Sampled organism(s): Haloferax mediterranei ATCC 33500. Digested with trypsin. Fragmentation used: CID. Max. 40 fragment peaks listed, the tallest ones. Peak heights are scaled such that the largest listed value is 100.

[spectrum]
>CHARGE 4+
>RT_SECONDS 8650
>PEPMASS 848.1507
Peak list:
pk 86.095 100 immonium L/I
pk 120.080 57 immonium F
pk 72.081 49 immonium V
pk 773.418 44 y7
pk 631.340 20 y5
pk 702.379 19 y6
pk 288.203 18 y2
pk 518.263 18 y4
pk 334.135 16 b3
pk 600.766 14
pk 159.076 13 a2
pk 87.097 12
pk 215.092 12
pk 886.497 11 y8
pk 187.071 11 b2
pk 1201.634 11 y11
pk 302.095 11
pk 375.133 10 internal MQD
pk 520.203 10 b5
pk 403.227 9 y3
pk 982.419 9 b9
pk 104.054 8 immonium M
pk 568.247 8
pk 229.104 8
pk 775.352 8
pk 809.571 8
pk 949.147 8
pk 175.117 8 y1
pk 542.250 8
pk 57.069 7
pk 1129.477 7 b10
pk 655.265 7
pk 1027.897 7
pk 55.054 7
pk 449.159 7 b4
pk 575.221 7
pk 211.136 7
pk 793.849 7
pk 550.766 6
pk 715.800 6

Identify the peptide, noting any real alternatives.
{"DAFDAYADIFATDVAEMQDVSDLLAAIDDLR": 0.99}